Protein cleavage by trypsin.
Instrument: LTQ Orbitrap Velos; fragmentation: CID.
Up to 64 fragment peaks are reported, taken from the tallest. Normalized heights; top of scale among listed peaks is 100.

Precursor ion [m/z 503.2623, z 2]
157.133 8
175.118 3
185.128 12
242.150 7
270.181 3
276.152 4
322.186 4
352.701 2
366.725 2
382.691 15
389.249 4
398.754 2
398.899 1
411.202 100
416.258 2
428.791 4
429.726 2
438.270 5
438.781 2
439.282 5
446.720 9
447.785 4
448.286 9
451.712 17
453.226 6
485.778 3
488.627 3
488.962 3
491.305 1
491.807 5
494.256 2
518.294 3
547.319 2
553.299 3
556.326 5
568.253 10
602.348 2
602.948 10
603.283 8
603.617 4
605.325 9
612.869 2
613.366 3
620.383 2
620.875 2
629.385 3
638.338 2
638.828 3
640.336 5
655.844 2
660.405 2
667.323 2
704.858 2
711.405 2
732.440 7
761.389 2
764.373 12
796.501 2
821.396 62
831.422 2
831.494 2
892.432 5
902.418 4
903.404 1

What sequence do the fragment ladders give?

The precursor's neutral mass is 1004.510 Da, given m/z 503.2623 and charge 2+.

y series from the C-terminal end, starting value H2O + H+ (19.018):
y1 175.118: +156.100 = R
y2 322.186: +147.068 = F
y3 453.226: +131.040 = M
y4 568.253: +115.027 = D
y5 667.323: +99.070 = V
y6 764.373: +97.050 = P
y7 821.396: +57.023 = G
y8 892.432: +71.036 = A
The last y ion falls 113.09 short of MH+, which corresponds to L/I

Here is the b series, read from the N-terminus and starting from a proton (1.007):
b2 185.128: +184.121 = maybe A + L/I; order not shown
b3 242.150: +57.022 = G
b5 438.270: +196.120 = maybe P + V; order not shown
b6 553.299: +115.029 = D
Difference between MH+ less water and the last b ion: 434.21 = an unassigned stretch

Peptide matched to the spectrum: LAGPVDMFR, computed mass 1004.511 Da. These steps cannot tell L from I.

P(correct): 99%
Fragment matches:
  411.20 y7++
  821.40 y7
  382.69 y6++
  764.37 y6
  185.13 b2
  568.25 y4
  446.72 y8++
  157.13 a2
  242.15 b3
  453.23 y3
  892.43 y8
  438.27 b5
  322.19 y2
  553.30 b6
  175.12 y1
  494.26 parent-H2O++
  667.32 y5